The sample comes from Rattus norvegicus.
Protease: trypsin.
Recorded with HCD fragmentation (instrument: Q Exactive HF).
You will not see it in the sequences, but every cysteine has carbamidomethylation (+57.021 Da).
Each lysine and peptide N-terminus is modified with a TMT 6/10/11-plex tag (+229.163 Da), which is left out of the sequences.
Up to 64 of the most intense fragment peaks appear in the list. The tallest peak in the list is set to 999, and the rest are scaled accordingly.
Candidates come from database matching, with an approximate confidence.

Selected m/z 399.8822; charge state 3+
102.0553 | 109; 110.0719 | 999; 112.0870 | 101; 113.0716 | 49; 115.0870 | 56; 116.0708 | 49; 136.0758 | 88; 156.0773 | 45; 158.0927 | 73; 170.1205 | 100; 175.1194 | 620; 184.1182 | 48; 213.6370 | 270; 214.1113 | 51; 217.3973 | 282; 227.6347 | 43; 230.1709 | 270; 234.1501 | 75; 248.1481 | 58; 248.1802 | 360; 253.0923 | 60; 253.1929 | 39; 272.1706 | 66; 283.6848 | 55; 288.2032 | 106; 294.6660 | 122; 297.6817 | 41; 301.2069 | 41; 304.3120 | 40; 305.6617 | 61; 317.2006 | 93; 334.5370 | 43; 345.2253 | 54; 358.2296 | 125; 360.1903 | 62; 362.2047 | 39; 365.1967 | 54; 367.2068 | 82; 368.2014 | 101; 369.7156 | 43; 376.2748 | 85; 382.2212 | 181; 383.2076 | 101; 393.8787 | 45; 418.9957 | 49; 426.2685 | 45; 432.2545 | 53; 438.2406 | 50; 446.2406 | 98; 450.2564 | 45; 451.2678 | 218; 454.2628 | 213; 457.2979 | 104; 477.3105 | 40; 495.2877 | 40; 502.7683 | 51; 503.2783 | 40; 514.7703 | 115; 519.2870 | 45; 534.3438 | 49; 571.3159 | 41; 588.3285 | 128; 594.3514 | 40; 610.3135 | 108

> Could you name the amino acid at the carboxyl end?
It is arginine (R).

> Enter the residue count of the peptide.
A total of 7 residues.

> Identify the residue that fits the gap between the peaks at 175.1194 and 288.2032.
Between the peaks lies a gap of 113.0838, matching leucine or isoleucine (L/I), for which the residue mass is 113.0841.

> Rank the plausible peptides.
QHDHYLR (prob. 0.99)

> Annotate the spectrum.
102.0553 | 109 n/a; 110.0719 | 999 immonium H; 112.0870 | 101 immonium R-NH3; 113.0716 | 49 n/a; 115.0870 | 56 n/a; 116.0708 | 49 n/a; 136.0758 | 88 immonium Y; 156.0773 | 45 n/a; 158.0927 | 73 y(1)-NH3; 170.1205 | 100 n/a; 175.1194 | 620 y(1); 184.1182 | 48 n/a; 213.6370 | 270 n/a; 214.1113 | 51 n/a; 217.3973 | 282 n/a; 227.6347 | 43 n/a; 230.1709 | 270 cleaved tag; 234.1501 | 75 n/a; 248.1481 | 58 b(2)++; 248.1802 | 360 n/a; 253.0923 | 60 n/a; 253.1929 | 39 n/a; 272.1706 | 66 n/a; 283.6848 | 55 n/a; 288.2032 | 106 y(2); 294.6660 | 122 y(4)++; 297.6817 | 41 n/a; 301.2069 | 41 n/a; 304.3120 | 40 n/a; 305.6617 | 61 b(3)++; 317.2006 | 93 n/a; 334.5370 | 43 n/a; 345.2253 | 54 n/a; 358.2296 | 125 b(1); 360.1903 | 62 n/a; 362.2047 | 39 n/a; 365.1967 | 54 n/a; 367.2068 | 82 n/a; 368.2014 | 101 n/a; 369.7156 | 43 n/a; 376.2748 | 85 n/a; 382.2212 | 181 n/a; 383.2076 | 101 n/a; 393.8787 | 45 precursor-H2O+++; 418.9957 | 49 n/a; 426.2685 | 45 n/a; 432.2545 | 53 n/a; 438.2406 | 50 n/a; 446.2406 | 98 n/a; 450.2564 | 45 n/a; 451.2678 | 218 y(3); 454.2628 | 213 n/a; 457.2979 | 104 n/a; 477.3105 | 40 n/a; 495.2877 | 40 b(2); 502.7683 | 51 n/a; 503.2783 | 40 n/a; 514.7703 | 115 n/a; 519.2870 | 45 n/a; 534.3438 | 49 n/a; 571.3159 | 41 n/a; 588.3285 | 128 y(4); 594.3514 | 40 n/a; 610.3135 | 108 b(3)

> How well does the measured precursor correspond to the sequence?
The error is -0.5 ppm, given a calculated m/z of 399.8824.

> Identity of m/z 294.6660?
m/z 294.6660 corresponds to y(4)++, i.e. the last 4 residues (HYLR), charge 2+.

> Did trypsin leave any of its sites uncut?
The peptide contains none.

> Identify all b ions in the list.
b1, b2 and b3.